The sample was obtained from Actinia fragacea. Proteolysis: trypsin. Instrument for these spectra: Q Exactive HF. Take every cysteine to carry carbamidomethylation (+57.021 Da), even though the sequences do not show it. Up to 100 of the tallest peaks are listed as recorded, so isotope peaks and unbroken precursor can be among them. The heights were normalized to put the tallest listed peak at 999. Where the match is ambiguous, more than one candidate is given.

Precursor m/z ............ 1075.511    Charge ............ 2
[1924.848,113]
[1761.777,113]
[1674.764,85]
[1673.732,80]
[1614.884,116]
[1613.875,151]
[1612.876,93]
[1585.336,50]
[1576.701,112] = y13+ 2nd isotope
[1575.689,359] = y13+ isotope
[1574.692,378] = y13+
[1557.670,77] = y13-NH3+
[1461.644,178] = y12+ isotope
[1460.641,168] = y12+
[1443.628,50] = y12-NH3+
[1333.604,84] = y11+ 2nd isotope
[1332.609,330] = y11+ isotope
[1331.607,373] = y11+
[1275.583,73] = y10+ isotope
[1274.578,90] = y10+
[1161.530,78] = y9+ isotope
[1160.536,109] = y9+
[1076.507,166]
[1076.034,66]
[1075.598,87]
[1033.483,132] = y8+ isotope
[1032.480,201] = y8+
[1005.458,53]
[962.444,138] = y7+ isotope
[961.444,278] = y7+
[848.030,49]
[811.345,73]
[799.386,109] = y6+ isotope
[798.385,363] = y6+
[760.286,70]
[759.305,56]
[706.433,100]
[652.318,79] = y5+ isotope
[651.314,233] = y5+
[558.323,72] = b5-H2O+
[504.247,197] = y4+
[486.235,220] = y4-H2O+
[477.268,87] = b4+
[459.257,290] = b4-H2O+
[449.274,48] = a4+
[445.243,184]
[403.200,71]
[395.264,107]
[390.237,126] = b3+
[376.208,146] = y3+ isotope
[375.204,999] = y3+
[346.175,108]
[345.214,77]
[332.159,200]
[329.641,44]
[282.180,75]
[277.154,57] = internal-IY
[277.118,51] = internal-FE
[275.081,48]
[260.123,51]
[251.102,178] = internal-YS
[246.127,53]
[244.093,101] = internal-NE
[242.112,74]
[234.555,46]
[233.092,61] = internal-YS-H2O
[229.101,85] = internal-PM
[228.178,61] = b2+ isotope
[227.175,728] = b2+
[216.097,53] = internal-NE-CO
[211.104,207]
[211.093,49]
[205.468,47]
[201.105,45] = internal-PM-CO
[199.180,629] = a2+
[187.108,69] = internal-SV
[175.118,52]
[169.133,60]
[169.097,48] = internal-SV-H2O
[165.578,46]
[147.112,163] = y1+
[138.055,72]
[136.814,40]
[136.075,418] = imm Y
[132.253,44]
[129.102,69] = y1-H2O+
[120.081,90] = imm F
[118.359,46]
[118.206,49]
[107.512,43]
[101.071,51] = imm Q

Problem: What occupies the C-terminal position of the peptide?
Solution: Residue: lysine (K).

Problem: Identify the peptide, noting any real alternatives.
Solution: LIYSVNEGNQAYFFEPMK, probability 90%

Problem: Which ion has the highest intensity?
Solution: The peak at m/z 375.204 comes from y3+, that is, the last 3 residues (PMK), charge 1+.

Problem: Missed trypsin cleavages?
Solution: Count: 0.